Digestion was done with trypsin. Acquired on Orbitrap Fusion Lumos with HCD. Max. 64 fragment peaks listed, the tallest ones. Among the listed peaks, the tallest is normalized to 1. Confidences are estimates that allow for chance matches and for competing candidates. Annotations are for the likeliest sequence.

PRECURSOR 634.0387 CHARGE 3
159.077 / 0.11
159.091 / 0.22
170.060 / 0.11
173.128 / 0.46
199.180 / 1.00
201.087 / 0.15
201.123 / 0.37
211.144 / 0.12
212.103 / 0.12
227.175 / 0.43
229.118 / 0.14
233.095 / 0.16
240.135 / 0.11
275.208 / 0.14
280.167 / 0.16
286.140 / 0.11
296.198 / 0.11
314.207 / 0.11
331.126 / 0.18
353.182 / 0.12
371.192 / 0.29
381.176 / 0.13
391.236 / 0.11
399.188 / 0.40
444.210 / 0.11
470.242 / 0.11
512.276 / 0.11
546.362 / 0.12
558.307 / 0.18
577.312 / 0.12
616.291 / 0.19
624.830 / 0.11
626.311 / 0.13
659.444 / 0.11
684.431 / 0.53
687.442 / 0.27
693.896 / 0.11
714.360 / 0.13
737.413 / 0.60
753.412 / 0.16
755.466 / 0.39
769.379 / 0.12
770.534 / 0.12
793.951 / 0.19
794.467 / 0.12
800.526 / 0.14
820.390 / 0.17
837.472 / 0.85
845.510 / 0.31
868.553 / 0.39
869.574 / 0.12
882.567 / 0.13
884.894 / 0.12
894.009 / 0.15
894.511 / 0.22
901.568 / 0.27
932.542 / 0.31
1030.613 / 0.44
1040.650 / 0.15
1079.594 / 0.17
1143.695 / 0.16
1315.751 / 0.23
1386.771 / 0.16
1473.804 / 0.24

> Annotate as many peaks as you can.
275.21  y2
687.44  y6
800.53  y7
901.57  y8
1030.61  y9
1143.70  y10
1315.75  y11
1386.77  y12
693.90  y12^2
1473.80  y13
737.41  y13^2
793.95  y14^2
837.47  y15^2
894.01  y16^2
227.18  b2
314.21  b3
296.20  b3-H2O
199.18  a2
331.13  internal SAD[+57.0215]
444.21  internal ISAD[+57.0215]
894.51  y16^2 13C

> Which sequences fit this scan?
ILSISAD[+57.0215]IETIGEILKK
How sure: 0.90

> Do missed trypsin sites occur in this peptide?
Missed after K16; count 1.

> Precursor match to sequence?
The m/z calculates to 634.0382, so the error is +0.7 ppm.

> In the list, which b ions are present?
b2 and b3.

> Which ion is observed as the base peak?
mz=199.180; ion=a2; description=the first 2 residues (IL), charge 1+, minus CO